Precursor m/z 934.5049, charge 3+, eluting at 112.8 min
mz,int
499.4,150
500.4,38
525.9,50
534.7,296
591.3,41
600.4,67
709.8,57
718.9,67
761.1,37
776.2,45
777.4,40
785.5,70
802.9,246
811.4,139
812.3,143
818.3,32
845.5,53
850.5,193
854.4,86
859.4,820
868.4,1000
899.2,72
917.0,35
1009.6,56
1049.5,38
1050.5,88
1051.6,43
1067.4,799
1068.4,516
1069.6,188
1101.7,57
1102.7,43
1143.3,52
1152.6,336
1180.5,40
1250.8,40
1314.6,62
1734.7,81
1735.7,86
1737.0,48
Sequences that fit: {"TK[TMT6plex]TETITGFQVDAIPANGQTPVQR": 0.90}
Chemical formula: C119[13C]4H202N33[15N]O40
Share of listed intensity explained: 79%
Cleavages seen: 7 of 23
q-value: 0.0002
Protein match: Fibronectin (Fn1, P11276)
Residues: 1926-1949
Species: Mus musculus
Precursor neutral mass: 2800.493 Da
Residues the ladder does not order: T1-D12, A16-N17, G18-Q19, P21-R24
Assignments: 499.4 = y(4) | 600.4 = y(5) | 785.5 = y(7) | 1067.4 = y(10) | 534.7 = y(10)²⁺ | 1180.5 = y(11) | 776.2 = b(12)²⁺ | 811.4 = b(13)²⁺ | 1734.7 = b(14) | 868.4 = b(14)²⁺ | 917.0 = b(15)²⁺ | 1101.7 = b(19)²⁺ | 1152.6 = b(20)²⁺ | 1049.5 = y(10)-H2O | 1050.5 = y(10)-NH3 | 1143.3 = b(20)-H2O²⁺ | 802.9 = b(13)-NH3²⁺ or b(13)-H2O²⁺ | 859.4 = b(14)-H2O²⁺ or b(14)-NH3²⁺ | 500.4 = y(4) 13C | 1051.6 = y(10)-NH3 13C | 1068.4 = y(10) 13C | 1735.7 = b(14) 13C

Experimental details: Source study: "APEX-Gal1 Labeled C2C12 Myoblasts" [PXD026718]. In terms of species, the sample is from Mus musculus. Recorded for this sample: strain: C2C12; material: myoblast cells; treatment: APEX-galectin-1 proximity labeling; extract: streptavidin enrichment of biotinylated proteins. The peptides result from digestion with trypsin. Which instrument and fragmentation? Orbitrap Fusion and CID. Fragment m/z values are accurate only to about 0.5.